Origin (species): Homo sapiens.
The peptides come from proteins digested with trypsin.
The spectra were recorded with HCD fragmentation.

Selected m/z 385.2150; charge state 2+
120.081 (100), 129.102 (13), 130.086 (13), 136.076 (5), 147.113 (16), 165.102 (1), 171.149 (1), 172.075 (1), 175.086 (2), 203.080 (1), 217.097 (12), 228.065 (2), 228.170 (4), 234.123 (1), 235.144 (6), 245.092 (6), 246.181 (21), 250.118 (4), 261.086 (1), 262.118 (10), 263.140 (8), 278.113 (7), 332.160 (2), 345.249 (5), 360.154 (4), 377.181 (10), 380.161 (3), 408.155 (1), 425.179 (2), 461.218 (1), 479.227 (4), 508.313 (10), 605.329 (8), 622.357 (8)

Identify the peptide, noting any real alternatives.
FNYVVK
Match probability: 0.99

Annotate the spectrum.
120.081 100 F immonium
129.102 13 y1-H2O
130.086 13 y1-NH3
136.076 5 Y immonium
147.113 16 y1
165.102 1 unassigned
171.149 1 unassigned
172.075 1 unassigned
175.086 2 unassigned
203.080 1 unassigned
217.097 12 unassigned
228.065 2 unassigned
228.170 4 y2-H2O
234.123 1 a2
235.144 6 int(YV-CO)
245.092 6 b2-NH3
246.181 21 y2
250.118 4 int(NY-CO)
261.086 1 unassigned
262.118 10 b2
263.140 8 int(YV)
278.113 7 int(NY)
332.160 2 unassigned
345.249 5 y3
360.154 4 unassigned
377.181 10 int(NYV)
380.161 3 unassigned
408.155 1 b3-NH3
425.179 2 b3
461.218 1 unassigned
479.227 4 unassigned
508.313 10 y4
605.329 8 y5-NH3
622.357 8 y5

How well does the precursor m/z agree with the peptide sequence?
By calculation the m/z is 385.2158, which means an error of -2.0 ppm.